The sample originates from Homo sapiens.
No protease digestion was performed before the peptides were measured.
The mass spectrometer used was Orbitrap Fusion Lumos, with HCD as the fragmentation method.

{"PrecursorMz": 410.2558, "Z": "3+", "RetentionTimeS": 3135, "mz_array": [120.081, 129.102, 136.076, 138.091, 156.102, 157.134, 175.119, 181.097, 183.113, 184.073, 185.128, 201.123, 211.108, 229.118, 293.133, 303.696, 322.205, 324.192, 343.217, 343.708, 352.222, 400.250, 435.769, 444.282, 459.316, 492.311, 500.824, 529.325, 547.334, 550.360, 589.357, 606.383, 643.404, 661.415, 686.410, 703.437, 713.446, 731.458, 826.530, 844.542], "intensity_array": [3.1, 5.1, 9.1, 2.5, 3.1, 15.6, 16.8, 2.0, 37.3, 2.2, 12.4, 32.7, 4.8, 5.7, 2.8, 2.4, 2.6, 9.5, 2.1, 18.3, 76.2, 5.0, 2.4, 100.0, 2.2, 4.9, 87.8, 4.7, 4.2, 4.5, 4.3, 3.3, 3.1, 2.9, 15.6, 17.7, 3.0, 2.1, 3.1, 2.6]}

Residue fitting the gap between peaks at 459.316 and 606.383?
They sit 147.067 apart, and that matches phenylalanine (F) (residue mass 147.068).

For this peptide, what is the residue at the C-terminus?
R (arginine).

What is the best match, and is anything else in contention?
EVLALPFKRR, 0.99

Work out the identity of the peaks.
120.081 = immonium F, 157.134 = int. LA-CO, 175.119 = y1, 185.128 = int. LA, 201.123 = a2, 211.108 = b2-H2O, 229.118 = b2, 303.696 = y4 2+, 324.192 = b3-H2O, 343.708 = y5-NH3 2+, 352.222 = y5 2+, 400.250 = y6-NH3 2+, 435.769 = y7-NH3 2+, 444.282 = y7 2+, 459.316 = y3, 492.311 = y8-NH3 2+, 500.824 = y8 2+, 529.325 = int. PFKR, 550.360 = y9 2+, 589.357 = y4-NH3, 606.383 = y4, 686.410 = y5-NH3, 703.437 = y5